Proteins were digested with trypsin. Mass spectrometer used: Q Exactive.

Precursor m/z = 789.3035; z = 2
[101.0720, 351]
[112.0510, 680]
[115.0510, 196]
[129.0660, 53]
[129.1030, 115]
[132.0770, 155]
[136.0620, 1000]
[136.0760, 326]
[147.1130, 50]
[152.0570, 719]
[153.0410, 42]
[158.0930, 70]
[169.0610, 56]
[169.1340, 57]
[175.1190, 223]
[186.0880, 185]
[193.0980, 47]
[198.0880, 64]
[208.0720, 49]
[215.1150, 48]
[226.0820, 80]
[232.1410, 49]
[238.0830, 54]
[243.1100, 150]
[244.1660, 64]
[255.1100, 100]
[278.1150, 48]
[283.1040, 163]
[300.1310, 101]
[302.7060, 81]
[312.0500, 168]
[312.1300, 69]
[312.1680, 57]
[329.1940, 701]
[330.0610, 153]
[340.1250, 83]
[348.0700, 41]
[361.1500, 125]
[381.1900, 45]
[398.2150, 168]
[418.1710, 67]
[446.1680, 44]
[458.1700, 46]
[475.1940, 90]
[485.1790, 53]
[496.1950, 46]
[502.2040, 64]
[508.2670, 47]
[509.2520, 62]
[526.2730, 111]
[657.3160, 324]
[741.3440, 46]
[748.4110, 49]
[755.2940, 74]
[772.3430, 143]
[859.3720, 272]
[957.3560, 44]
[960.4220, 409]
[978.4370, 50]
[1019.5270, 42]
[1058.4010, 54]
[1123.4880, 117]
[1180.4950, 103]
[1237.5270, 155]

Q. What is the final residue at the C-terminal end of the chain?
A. Arginine [R].

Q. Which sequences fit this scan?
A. GGQGGYTSDMQS[+79.9663]PGR
Certainty: very high

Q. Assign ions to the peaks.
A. 101.0720 (Imm-Q), 115.0510 (b2), 136.0760 (Imm-Y), 158.0930 (y1-NH3), 175.1190 (y1), 186.0880 (int(GQ)), 215.1150 (a3), 226.0820 (b3-NH3), 232.1410 (y2), 243.1100 (b3), 278.1150 (int(GGY)), 283.1040 (b4-NH3), 300.1310 (b4), 312.1680 (y3-NH3), 329.1940 (y3), 340.1250 (b5-NH3), 398.2150 (y4-H3PO4), 496.1950 (y4), 502.2040 (b6-H2O), 526.2730 (y5-H3PO4), 657.3160 (y6-H3PO4), 755.2940 (y6), 772.3430 (y7-H3PO4), 859.3720 (y8-H3PO4), 957.3560 (y8), 960.4220 (y9-H3PO4), 1058.4010 (y9), 1123.4880 (y10-H3PO4), 1237.5270 (y12-H3PO4)

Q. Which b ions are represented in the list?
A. b2, b3 and b4.

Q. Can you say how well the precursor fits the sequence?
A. That is an error of -3.4 ppm, since the calculated m/z is 789.3061.

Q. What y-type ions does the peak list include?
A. y1, y2, y3, y4, y6, y8 and y9.

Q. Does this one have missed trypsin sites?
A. Missed sites: 0.